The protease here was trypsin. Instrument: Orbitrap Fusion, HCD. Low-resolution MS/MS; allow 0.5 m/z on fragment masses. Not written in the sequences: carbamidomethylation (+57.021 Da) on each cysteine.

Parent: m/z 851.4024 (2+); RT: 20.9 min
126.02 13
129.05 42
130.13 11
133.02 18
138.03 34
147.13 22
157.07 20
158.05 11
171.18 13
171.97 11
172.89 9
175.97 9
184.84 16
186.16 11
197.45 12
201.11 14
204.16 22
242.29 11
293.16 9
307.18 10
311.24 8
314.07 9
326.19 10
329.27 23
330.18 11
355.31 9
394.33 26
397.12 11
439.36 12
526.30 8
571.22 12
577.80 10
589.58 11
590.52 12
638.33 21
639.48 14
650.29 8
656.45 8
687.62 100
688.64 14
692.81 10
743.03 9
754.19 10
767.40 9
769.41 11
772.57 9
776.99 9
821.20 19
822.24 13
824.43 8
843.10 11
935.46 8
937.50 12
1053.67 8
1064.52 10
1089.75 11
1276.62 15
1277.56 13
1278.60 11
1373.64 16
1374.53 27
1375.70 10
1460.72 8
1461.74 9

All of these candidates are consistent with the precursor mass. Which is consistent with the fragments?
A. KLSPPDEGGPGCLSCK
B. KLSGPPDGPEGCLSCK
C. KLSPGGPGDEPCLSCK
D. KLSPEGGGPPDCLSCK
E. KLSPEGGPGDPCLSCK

Option A. How many b and y ions does each candidate match? 17 for A, 8 for B, 10 for C, 10 for D and 10 for E.

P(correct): 0.99
Peak assignments: 147.13 -> y1; 307.18 -> y2; 394.33 -> y3; 935.46 -> y9; 1064.52 -> y10; 590.52 -> y11 2+; 1276.62 -> y12; 1373.64 -> y13; 687.62 -> y13 2+; 1460.72 -> y14; 242.29 -> b2; 329.27 -> b3; 638.33 -> b6; 767.40 -> b7; 824.43 -> b8; 129.05 -> y1-H2O; 650.29 -> y5-NH3; 311.24 -> b3-H2O; 1277.56 -> y12 M+1; 1461.74 -> y14 M+1